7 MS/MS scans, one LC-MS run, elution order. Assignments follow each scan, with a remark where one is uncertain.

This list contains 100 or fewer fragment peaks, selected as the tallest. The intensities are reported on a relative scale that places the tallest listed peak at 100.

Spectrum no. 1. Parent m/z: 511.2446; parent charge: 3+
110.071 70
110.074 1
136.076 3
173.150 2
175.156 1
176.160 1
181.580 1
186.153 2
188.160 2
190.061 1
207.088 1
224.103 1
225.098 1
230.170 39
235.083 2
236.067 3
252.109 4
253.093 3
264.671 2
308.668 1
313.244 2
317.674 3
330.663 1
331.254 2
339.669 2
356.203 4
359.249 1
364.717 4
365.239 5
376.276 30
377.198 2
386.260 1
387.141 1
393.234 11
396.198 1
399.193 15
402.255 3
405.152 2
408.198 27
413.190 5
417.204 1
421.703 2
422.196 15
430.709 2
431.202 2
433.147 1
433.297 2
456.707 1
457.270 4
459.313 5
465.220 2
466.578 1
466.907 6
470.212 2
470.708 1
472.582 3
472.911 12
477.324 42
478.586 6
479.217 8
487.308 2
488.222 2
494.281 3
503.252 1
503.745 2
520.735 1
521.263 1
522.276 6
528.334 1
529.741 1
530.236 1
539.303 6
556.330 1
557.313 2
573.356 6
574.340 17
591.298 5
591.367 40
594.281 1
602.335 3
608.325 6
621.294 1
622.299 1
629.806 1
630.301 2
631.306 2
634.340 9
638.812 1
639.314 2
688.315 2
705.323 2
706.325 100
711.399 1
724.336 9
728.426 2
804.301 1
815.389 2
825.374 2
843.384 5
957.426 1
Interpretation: [+229.1629]-YES[+79.9663]DHNTK[+229.1629]
Chance of being right: 99%
Mass error: -0.1 ppm
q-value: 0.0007
What each peak is:
  706.325 b(4)-H3PO4
  110.071 immonium H
  477.324 y(2)
  591.367 y(3)
  230.170 cleaved tag
  376.276 y(1)
  574.340 y(3)-NH3
  422.196 b(5)-H3PO4 2+
  393.234 b(1)
  479.217 b(6)-H3PO4 2+
  522.276 b(2)
  573.356 y(3)-H2O
  478.586 precursor-H3PO4 3+
  843.384 b(5)-H3PO4
  365.239 a(1)
  459.313 y(2)-H2O
  591.298 b(3)-H3PO4
  252.109 int HN
  356.203 y(4)-NH3 2+
  364.717 y(4) 2+
  253.093 int DH
  136.076 immonium Y
  494.281 a(2)
  728.426 y(4)
  225.098 int DH-CO
  521.263 y(7)-H3PO4 2+
  529.741 b(7)-H3PO4 2+
  957.426 b(6)-H3PO4
  711.399 y(4)-NH3
  359.249 y(1)-NH3
  804.301 b(4)

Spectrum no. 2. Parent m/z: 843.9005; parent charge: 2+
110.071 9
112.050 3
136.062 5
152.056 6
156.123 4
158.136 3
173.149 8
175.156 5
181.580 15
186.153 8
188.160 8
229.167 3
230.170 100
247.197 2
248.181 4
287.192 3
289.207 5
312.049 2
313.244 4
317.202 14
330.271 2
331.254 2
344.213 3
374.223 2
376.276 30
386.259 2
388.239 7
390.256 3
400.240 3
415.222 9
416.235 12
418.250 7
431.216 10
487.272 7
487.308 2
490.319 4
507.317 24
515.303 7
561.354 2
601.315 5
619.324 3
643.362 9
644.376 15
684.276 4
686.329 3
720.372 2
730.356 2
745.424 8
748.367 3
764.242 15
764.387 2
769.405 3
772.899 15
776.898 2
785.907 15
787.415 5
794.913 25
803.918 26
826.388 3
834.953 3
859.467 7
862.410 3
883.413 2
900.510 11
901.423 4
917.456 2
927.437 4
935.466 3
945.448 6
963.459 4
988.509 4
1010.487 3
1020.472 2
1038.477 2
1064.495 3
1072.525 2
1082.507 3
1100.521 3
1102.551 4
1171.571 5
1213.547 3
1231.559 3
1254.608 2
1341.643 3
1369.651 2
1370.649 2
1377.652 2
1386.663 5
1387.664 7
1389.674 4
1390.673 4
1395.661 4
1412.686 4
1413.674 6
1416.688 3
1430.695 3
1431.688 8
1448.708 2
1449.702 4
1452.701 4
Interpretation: [+229.1629]-STS[+79.9663]NENTHMK[+229.1629]
Chance of being right: 99%
Mass error: +0.9 ppm
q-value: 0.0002
What each peak is:
  230.170 cleaved tag
  376.276 y(1)
  794.913 precursor-H3PO4 2+
  507.317 y(2)
  644.376 y(3)
  317.202 b(1)
  110.071 immonium H
  745.424 y(4)
  487.272 b(3)-H3PO4
  859.467 y(5)
  418.250 b(2)
  945.448 b(7)-H3PO4
  1171.571 y(8)-H3PO4
  289.207 a(1)
  601.315 b(4)-H3PO4
  988.509 y(6)
  1102.551 y(7)
  400.240 b(2)-H2O
  390.256 a(2)
  1082.507 b(8)-H3PO4
  1213.547 b(9)-H3PO4
  730.356 b(5)-H3PO4

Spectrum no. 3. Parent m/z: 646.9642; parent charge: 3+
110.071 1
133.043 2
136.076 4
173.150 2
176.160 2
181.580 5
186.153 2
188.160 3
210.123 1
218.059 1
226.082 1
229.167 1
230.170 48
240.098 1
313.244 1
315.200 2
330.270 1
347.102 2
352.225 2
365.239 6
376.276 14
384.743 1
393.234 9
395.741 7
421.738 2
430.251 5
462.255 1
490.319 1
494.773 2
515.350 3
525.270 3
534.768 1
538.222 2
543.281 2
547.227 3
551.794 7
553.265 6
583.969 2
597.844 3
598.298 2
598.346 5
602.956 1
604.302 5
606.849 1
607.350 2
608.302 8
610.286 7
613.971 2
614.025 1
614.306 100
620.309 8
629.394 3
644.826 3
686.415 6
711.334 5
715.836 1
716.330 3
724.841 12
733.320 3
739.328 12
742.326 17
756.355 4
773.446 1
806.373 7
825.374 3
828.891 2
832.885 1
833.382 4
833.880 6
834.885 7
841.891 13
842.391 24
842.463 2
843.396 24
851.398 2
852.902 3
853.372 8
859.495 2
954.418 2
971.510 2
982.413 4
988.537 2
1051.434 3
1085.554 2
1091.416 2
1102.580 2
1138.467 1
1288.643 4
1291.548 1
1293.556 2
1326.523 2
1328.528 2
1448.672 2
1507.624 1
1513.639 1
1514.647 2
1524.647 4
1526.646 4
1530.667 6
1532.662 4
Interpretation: [+229.1629]-YC[+57.0215]GENES[+79.9663]SGNRK[+229.1629]
Chance of being right: 98%
Mass error: -0.0 ppm
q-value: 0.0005
What each peak is:
  614.306 precursor-H3PO4 3+
  230.170 cleaved tag
  376.276 y(1)
  739.328 b(4)
  724.841 y(11)-H3PO4 2+
  393.234 b(1)
  853.372 b(5)
  395.741 y(5) 2+
  551.794 y(8)-H3PO4 2+
  610.286 b(3)
  365.239 a(1)
  686.415 y(4)-NH3
  553.265 b(2)
  711.334 a(4)
  430.251 y(6)-H3PO4 2+
  982.413 b(6)
  136.076 immonium Y
  1288.643 y(10)-H3PO4
  644.826 y(10)-H3PO4 2+
  629.394 y(3)-NH3
  515.350 y(2)-NH3
  733.320 b(11)-H3PO4 2+
  525.270 a(2)
  825.374 a(5)
  1051.434 b(7)-H3PO4
  1102.580 y(8)-H3PO4
  494.773 y(7)-H3PO4 2+
  352.225 y(4) 2+
  859.495 y(6)-H3PO4
  133.043 immonium C(cam)
  954.418 a(6)
  988.537 y(7)-H3PO4
  1448.672 y(11)-H3PO4
  347.102 int C[+57.0215]GE
  315.200 y(3)-NH3 2+
  773.446 y(5)-NH3
  218.059 int C[+57.0215]G
  1138.467 b(8)-H3PO4

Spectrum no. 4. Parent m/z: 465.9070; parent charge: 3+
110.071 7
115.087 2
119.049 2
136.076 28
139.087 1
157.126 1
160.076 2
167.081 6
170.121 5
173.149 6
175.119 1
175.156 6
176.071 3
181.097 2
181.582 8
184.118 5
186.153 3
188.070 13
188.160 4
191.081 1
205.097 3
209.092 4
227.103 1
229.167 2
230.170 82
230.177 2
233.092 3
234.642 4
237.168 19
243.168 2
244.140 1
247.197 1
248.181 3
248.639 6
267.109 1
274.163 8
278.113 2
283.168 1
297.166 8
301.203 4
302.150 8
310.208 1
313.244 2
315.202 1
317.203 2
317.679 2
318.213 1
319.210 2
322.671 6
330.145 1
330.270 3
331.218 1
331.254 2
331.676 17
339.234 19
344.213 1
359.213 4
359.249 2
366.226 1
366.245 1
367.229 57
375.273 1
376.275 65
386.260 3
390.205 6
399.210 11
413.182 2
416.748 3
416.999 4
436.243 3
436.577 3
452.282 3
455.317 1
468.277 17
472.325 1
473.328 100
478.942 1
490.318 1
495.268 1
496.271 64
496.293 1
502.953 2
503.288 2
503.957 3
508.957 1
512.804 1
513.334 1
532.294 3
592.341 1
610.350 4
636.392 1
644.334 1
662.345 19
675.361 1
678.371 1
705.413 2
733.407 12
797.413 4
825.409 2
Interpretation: [+229.1629]-HEPS[+79.9663]YPK[+229.1629]
Chance of being right: 98%
Mass error: -0.7 ppm
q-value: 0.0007
What each peak is:
  473.328 y(2)
  230.170 cleaved tag
  376.275 y(1)
  496.271 b(2)
  367.229 b(1)
  136.076 immonium Y
  662.345 b(4)-H3PO4
  339.234 a(1)
  237.168 y(2) 2+
  468.277 a(2)
  331.676 b(4)-H3PO4 2+
  297.166 b(3) 2+
  110.071 immonium H
  248.639 b(2) 2+
  184.118 b(1) 2+
  209.092 int EP-H2O
  705.413 y(4)-H3PO4
  359.249 y(1)-NH3
  825.409 b(5)-H3PO4
  636.392 y(3)
  455.317 y(2)-H2O
  227.103 int EP

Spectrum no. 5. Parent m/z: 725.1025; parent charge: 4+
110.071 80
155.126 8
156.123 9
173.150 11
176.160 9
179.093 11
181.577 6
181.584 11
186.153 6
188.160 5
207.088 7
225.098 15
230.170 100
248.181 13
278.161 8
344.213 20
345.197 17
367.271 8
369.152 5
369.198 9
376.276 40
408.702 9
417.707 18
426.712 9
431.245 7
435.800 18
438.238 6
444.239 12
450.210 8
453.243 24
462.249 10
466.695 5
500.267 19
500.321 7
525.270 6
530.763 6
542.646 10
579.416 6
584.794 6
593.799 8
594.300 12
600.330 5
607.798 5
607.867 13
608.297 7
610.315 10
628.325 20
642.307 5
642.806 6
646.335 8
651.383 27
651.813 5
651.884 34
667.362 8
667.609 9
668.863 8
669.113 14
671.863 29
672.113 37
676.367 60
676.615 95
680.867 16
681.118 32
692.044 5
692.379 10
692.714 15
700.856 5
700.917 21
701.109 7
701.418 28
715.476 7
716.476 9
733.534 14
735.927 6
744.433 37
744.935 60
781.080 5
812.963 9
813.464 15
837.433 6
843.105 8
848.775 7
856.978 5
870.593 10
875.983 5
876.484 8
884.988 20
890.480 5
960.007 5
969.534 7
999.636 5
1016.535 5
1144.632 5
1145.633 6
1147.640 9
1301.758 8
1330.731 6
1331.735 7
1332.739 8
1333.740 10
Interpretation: [+229.1629]-NSS[+79.9663]QHS[+79.9663]VGSHSVSSQEHK[+229.1629]K[+229.1629]
Chance of being right: 60%
Also possible: [+229.1629]-NSSQHS[+79.9663]VGS[+79.9663]HSVSSQEHK[+229.1629]K[+229.1629] 25%; [+229.1629]-NSS[+79.9663]QHSVGS[+79.9663]HSVSSQEHK[+229.1629]K[+229.1629] 10%
Too few site-determining ions to place the modification firmly.
What each peak is (first sequence):
  230.170 cleaved tag
  110.071 immonium H
  744.935 y(9) 2+ isotope
  376.276 y(1)
  744.433 y(9) 2+
  651.884 y(7) 2+ isotope
  701.418 y(8) 2+ isotope
  651.383 y(7) 2+
  700.917 y(8) 2+
  628.325 b(4)-H3PO4
  884.988 y(12) 2+
  344.213 b(1)
  500.267 b(3)-H3PO4
  435.800 y(3) 2+
  813.464 y(10) 2+ isotope
  733.534 y(2)
  607.867 y(6) 2+
  870.593 y(3)
  812.963 y(10) 2+
  367.271 y(2) 2+
  876.484 y(12)-NH3 2+
  1301.758 y(7)
  431.245 b(2)
  500.321 y(4) 2+
  735.927 y(9)-NH3 2+
  999.636 y(4)
  466.695 b(6)-H3PO4 2+
  875.983 y(12)-H2O 2+
  369.152 int GSHS

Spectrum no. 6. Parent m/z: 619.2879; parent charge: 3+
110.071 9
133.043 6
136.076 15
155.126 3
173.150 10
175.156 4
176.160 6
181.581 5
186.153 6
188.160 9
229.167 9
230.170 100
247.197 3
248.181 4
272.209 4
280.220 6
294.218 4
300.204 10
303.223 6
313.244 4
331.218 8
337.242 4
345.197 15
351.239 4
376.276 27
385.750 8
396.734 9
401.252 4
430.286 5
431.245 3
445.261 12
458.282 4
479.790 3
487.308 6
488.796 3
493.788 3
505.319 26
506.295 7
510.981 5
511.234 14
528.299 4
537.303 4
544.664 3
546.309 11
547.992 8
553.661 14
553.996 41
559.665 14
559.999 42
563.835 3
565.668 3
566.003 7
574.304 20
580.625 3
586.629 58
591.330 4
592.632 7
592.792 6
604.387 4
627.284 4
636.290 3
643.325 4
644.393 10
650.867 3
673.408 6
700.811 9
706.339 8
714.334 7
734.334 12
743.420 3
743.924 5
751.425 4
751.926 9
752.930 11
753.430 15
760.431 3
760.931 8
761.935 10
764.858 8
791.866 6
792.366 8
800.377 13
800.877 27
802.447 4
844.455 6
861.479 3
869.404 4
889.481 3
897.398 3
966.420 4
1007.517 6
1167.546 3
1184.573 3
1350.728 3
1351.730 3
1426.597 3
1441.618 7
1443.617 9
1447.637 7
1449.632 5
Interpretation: [+229.1629]-TNEC[+57.0215]YS[+79.9663]MREK[+229.1629]
Chance of being right: 99%
Mass error: +0.4 ppm
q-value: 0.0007
What each peak is:
  230.170 cleaved tag
  586.629 precursor-H3PO4 3+
  376.276 y(1)
  505.319 y(2)
  574.304 b(3)
  136.076 immonium Y
  734.334 b(4)
  445.261 b(2)
  546.309 a(3)
  644.393 y(3)-NH3
  396.734 y(4) 2+
  331.218 b(1)
  706.339 a(4)
  714.334 y(9)-H3PO4 2+
  592.792 y(7)-H3PO4 2+
  133.043 immonium C(cam)
  487.308 y(2)-H2O
  303.223 a(1)
  966.420 b(6)-H3PO4
  627.284 b(8)-H3PO4 2+
  869.404 a(5)
  897.398 b(5)
  861.479 y(5)-H3PO4
  431.245 y(5)-H3PO4 2+
  1184.573 y(7)-H3PO4

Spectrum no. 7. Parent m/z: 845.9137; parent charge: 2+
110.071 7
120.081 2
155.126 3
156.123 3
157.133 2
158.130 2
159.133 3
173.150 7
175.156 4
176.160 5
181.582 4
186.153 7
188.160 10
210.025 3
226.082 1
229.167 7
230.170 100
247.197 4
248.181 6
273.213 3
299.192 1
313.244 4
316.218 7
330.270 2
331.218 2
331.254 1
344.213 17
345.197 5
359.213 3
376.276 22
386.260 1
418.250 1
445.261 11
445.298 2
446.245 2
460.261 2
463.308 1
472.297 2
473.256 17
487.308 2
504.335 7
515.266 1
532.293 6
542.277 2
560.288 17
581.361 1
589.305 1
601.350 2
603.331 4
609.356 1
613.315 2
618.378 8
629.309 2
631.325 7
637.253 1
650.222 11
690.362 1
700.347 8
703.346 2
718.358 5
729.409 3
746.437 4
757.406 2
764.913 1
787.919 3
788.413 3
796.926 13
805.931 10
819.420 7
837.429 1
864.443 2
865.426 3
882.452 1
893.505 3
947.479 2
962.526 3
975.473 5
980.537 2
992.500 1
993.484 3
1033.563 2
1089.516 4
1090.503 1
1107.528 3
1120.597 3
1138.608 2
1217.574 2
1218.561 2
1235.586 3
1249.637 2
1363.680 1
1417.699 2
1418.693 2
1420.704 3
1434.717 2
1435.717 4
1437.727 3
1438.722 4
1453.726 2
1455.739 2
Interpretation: [+229.1629]-NESAS[+79.9663]FQNQK[+229.1629]
Chance of being right: 99%
Mass error: -0.0 ppm
What each peak is:
  230.170 cleaved tag
  376.276 y(1)
  473.256 b(2)
  344.213 b(1)
  560.288 b(3)
  796.926 precursor-H3PO4 2+
  445.261 a(2)
  700.347 b(5)-H3PO4
  618.378 y(3)
  631.325 b(4)
  504.335 y(2)
  316.218 a(1)
  532.293 a(3)
  975.473 b(7)-H3PO4
  746.437 y(4)
  1089.516 b(8)-H3PO4
  603.331 a(4)
  893.505 y(5)
  1120.597 y(8)-H3PO4
  962.526 y(6)-H3PO4
  729.409 y(4)-NH3
  1217.574 b(9)-H3PO4
  487.308 y(2)-NH3
  1249.637 y(9)-H3PO4
  601.350 y(3)-NH3
  1033.563 y(7)-H3PO4
  542.277 b(3)-H2O
  613.315 b(4)-H2O
  120.081 immonium F

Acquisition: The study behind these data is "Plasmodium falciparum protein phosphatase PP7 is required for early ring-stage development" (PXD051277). In terms of species, the sample is from Plasmodium falciparum 3D7. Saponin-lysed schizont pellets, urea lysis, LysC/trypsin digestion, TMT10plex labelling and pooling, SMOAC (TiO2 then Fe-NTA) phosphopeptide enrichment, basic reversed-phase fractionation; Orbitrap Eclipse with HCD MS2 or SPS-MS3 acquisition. Experimental condition: strain: 3D7 DiCre PP7-HA:loxP; material: schizonts (saponin-lysed parasite pellet); medium: RPMI 1640 with Albumax II in human erythrocytes; extract: SMOAC phosphopeptide enrichment, basic reversed-phase fractionation; tmt channels: vehicle (DMSO) vs rapamycin-induced PP7 disruption, 5 each; fraction: fraction 4. enzyme=trypsin. Instrument: Orbitrap Eclipse, HCD.